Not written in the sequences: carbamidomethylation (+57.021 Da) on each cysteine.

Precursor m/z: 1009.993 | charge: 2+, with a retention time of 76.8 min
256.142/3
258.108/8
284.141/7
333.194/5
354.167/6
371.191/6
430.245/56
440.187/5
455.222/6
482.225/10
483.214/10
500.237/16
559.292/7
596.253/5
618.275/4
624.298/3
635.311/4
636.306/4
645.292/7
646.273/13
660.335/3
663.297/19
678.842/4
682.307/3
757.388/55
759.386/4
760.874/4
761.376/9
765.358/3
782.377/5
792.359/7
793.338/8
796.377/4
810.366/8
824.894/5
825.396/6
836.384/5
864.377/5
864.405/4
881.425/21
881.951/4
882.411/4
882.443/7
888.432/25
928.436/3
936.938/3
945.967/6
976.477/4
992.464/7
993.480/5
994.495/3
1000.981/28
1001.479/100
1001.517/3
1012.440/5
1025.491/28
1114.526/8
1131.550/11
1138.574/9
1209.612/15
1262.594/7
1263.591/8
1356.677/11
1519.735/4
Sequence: QELEYFALHMPTEPWK - 0.99
PTMs: none | Molecular formula: C95H135N21O26S | Theoretical neutral mass: 2017.9608 Da | Cleavages seen: 15 of 15 | Residues the ladder does not order: none
Fragment annotation: [(1001.479, "p-NH3 2+"), (430.245, "y(3)"), (757.388, "y(6)"), (1025.491, "y(8)"), (1000.981, "p-H2O 2+"), (888.432, "y(7)"), (881.425, "y(14) 2+"), (663.297, "b(5)"), (500.237, "b(4)"), (1209.612, "y(10)"), (646.273, "b(5)-NH3"), (1131.550, "b(9)"), (1356.677, "y(11)"), (483.214, "b(4)-NH3"), (482.225, "b(4)-H2O"), (1138.574, "y(9)"), (810.366, "b(6)"), (793.338, "b(6)-NH3"), (258.108, "b(2)"), (1114.526, "b(9)-NH3"), (1263.591, "b(10) M+1"), (284.141, "internal PW"), (792.359, "b(6)-H2O"), (559.292, "y(4)"), (1262.594, "b(10)"), (645.292, "b(5)-H2O"), (354.167, "b(3)-NH3"), (825.396, "y(13) 2+ M+1"), (371.191, "b(3)"), (945.967, "y(15) 2+"), (333.194, "y(2)"), (864.377, "b(7)-NH3"), (824.894, "y(13) 2+"), (782.377, "a(6)"), (678.842, "y(11) 2+"), (1519.735, "y(12)"), (976.477, "b(8)-H2O"), (994.495, "b(8)"), (660.335, "y(5)"), (928.436, "b(15)-NH3 2+"), (936.938, "b(15) 2+")]

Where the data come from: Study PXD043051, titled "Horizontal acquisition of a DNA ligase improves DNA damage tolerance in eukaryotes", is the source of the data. The analysed material came from Adineta vaga. The sample: material: whole animal soluble protein extract. Protease for the digest: trypsin. Spectra from timsTOF Pro.